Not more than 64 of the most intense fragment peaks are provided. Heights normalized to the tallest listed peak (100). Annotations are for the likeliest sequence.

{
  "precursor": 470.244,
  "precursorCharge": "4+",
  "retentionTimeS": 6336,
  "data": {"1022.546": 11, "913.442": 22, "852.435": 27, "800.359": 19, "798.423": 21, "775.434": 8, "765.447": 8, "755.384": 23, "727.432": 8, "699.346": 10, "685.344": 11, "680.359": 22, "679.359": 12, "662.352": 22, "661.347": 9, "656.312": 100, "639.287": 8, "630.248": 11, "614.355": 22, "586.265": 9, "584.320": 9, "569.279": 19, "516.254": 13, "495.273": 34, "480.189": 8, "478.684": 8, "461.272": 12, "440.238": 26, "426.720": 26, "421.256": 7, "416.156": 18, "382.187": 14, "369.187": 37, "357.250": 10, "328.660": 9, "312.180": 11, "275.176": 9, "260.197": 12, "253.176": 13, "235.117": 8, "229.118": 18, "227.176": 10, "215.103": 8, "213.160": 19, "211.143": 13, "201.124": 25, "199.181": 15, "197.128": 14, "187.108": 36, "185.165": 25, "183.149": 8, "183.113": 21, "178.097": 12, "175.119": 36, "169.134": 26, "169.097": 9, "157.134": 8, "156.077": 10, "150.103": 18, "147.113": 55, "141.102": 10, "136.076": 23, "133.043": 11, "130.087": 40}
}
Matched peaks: imm Y = 136.076, y1 = 175.119, a2 = 201.124, b2 = 229.118, y2 = 312.180, y5++ = 328.660, y6-H2O++ = 369.187, int(DYH) = 416.156, int(HIGL) = 421.256, y7++ = 426.720, y3 = 440.238, y4 = 569.279, y5-NH3 = 639.287, y5 = 656.312, y6 = 755.384, y7 = 852.435, b8 = 913.442, y9 = 1022.546
Putative IDs:
1. LDVDYHIGLPVSEQHR - 99%
Modified residues: none
Matched intensity: 39%
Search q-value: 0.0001
Organism: Caenorhabditis elegans
Stretches of unproven order: L1-D2, V3-I7

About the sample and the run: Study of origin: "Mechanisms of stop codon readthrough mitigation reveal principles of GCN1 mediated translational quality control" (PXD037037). Organisms in this study: Caenorhabditis elegans and Homo sapiens. Peptides were generated by digestion with trypsin. The fragmentation method was HCD, and the measurements were made on Q Exactive HF.